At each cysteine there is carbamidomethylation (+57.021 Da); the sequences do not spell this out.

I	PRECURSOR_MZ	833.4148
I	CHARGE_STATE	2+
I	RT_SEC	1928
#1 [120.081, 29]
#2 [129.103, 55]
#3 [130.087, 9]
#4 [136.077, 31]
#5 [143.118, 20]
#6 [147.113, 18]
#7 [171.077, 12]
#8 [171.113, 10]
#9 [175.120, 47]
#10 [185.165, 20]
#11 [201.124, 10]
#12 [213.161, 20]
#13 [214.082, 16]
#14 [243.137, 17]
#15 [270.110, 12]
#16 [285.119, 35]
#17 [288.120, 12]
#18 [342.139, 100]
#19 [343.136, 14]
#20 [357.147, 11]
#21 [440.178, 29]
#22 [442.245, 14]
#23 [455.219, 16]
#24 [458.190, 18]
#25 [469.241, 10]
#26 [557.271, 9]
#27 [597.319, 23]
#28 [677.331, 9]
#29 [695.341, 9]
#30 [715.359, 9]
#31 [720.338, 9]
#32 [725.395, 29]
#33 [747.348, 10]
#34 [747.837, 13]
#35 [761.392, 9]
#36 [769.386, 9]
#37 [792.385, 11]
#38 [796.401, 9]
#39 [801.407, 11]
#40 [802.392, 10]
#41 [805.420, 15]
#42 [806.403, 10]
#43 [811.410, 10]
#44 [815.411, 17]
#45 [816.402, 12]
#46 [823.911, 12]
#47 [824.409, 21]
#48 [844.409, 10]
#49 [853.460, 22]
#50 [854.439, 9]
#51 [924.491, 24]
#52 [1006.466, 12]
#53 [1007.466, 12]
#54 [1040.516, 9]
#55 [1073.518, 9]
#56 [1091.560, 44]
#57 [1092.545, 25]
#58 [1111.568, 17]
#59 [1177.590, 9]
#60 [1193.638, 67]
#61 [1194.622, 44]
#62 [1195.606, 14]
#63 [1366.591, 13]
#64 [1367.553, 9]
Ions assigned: nothing assigned
Possible sequences: not identified
Neutral mass: 1664.815 Da

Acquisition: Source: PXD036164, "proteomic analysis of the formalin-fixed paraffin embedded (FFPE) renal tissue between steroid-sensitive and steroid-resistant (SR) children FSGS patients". The sample is from Homo sapiens. Recorded for this sample: material: kidney biopsy, formalin-fixed paraffin-embedded; clinical group: focal segmental glomerulosclerosis (children). Proteolysis was carried out with trypsin. Recorded with HCD fragmentation (instrument: Q Exactive HF).